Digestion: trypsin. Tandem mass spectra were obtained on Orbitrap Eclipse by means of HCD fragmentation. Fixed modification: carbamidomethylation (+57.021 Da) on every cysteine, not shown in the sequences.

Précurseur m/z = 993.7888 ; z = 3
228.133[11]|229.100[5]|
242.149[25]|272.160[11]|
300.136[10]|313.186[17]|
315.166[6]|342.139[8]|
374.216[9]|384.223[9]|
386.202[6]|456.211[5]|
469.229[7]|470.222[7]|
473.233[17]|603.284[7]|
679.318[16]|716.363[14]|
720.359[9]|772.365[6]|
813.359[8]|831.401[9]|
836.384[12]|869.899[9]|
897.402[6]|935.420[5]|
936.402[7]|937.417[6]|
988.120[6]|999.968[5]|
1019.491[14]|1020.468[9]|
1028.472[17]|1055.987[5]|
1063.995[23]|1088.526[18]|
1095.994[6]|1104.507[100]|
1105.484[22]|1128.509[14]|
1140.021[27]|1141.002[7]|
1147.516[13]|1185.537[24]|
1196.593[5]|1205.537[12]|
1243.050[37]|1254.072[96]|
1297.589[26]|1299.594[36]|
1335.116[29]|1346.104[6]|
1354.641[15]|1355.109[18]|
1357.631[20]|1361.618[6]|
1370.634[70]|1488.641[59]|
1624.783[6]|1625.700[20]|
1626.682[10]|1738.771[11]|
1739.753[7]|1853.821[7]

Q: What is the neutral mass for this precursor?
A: Using (m/z − 1.00728) × 3, the mass is 2978.345 Da.

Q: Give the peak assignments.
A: 228.133: internal-IN; 229.100: internal-PM; 242.149: internal-QL; 272.160: b_3; 300.136: internal-PMA; 315.166: internal-INS; 386.202: b_4; 456.211: b_5-NH3; 470.222: internal-PASVD; 473.233: b_5; 772.365: b_8; 813.359: y_13^2; 869.899: y_14^2; 988.120: p-NH3^3; 1020.468: y_17^2; 1028.472: y_8-H2O; 1055.987: y_18^2; 1095.994: y_19-NH3^2; 1104.507: y_19^2; 1140.021: y_20^2; 1147.516: y_9; 1205.537: y_21^2; 1254.072: y_22^2; 1297.589: y_23^2; 1346.104: y_24-NH3^2; 1354.641: b_14; 1488.641: y_12; 1625.700: y_13; 1738.771: y_14; 1853.821: y_15

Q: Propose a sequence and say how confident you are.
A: SAINSPMAPASVDIHPEDTQLEENEER
ID confidence: almost certain, 99%

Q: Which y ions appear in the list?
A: y9, y12, y13, y14, y15, y17, y18, y19, y20, y21, y22 and y23.

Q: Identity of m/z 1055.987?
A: The signal at m/z 1055.987 is annotated y_18^2: the last 18 residues (ASVDIHPEDTQLEENEER), charge 2+.

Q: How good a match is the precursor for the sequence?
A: The computed m/z is 993.7927; the error is therefore -4.0 ppm.